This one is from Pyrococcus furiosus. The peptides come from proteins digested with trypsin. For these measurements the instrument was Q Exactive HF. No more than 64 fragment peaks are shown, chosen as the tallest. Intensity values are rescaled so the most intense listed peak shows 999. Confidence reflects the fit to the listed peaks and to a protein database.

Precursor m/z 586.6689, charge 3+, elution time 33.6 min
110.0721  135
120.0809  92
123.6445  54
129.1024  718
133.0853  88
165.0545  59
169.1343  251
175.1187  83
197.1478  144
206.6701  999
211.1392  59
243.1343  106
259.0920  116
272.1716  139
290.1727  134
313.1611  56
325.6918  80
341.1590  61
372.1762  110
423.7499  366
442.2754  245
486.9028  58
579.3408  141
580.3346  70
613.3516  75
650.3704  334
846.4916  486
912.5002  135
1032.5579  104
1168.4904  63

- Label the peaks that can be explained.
  175.1187	y1 +R
272.1716	y2 +P
442.2754	y4 +GI
579.3408	y5 +H
290.1727	y5++
650.3704	y6 +A
325.6918	y6++
846.4916	y8 +PV
423.7499	y8++
1032.5579	y10 +AD
613.3516	b5
912.5002	b8 +LAD
243.1343	internal IE
259.0920	internal EE
372.1762	internal IEE
110.0721	immonium H

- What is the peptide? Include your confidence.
  KIEEILADPVAHGIPR
Reliability: 99%
Close rivals: n/a